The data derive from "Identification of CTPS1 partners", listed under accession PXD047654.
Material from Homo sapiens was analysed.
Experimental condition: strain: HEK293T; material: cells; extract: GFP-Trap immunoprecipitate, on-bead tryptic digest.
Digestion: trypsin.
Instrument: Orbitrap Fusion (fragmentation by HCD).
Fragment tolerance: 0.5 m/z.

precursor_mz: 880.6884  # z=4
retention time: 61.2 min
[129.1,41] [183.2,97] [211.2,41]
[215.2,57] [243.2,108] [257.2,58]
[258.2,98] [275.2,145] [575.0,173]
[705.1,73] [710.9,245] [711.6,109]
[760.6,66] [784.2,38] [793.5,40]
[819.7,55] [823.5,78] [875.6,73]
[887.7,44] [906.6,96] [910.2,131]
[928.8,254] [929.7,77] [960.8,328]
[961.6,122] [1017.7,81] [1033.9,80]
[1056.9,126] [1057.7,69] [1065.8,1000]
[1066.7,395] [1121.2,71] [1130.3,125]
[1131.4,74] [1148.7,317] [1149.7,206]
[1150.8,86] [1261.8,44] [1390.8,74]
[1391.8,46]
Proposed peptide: LEIKYIDSADLEPITSQEEPVRYHEAW[Dioxidation]QK
Match confidence: 30%
Peak assignments:
129.1	y1-H2O
215.2	a2
243.2	b2
257.2	y2-H2O
258.2	y2-NH3
275.2	y2
575.0	b10++
710.9	y17+++
760.6	b6
875.6	b7
910.2	y14++
960.8	y15++
1056.9	y17-H2O++
1065.8	y17++
1121.2	y18-H2O++
1130.3	y18++
1148.7	b10
1261.8	b11
1390.8	b12
1391.8	b12 isotope